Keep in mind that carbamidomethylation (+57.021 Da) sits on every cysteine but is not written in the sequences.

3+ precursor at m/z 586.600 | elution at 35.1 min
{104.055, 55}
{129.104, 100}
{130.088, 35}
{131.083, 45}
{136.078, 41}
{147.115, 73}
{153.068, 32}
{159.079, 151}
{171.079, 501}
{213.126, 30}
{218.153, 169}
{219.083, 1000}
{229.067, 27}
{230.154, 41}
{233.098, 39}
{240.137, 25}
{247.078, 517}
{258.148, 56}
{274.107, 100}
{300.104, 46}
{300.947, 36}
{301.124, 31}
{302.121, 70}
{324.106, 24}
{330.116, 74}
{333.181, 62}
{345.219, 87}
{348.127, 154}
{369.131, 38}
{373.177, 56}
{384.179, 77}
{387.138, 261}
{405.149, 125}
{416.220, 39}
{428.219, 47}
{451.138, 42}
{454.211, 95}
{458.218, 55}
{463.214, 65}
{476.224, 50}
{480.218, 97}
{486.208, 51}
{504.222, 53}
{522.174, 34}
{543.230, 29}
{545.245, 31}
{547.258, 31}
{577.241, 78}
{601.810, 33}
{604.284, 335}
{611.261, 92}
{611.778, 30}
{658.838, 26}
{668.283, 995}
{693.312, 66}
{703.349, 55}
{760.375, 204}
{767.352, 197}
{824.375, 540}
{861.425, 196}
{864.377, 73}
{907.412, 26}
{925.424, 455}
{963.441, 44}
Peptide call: TGDVYCVVGCGGDRDK
Chance of being right: 0.90
Formula: C70H112N22O27S2; Calculated monoisotopic mass: 1756.7509 Da; Backbone bonds with an ion: 7 of 15; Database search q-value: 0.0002; Measured neutral mass: 1756.778 Da; Residues the ladder does not order: T1-G2, C6-V7, G9-D15
Annotation:
b_2: 159.079
b_3: 274.107
y_1-H2O: 129.104
y_8: 864.377
y_1: 147.115
y_12^2: 693.312
b_4: 373.177
a_2: 131.083
y_9: 963.441
Y immonium: 136.078
y_1-NH3: 130.088
y_11^2: 611.778
Likely also present: DMTGVGMM[Oxidation]DAK, 2+, precursor 586.25. Ions: y_2 218.153, b_2 247.078, y_3 333.181, b_3 348.127, b_4 405.149, y_4 480.218, b_5 504.222, y_5 611.261, y_6 668.283, y_7 767.352, y_8 824.375, y_9 925.424

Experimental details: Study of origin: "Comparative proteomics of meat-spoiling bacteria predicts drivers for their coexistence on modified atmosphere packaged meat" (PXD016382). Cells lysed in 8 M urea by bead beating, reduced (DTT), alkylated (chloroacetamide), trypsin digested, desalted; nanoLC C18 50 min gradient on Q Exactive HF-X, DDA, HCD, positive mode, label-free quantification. Proteolysis: trypsin. Fragment spectra were generated by HCD and measured on Q Exactive HF-X.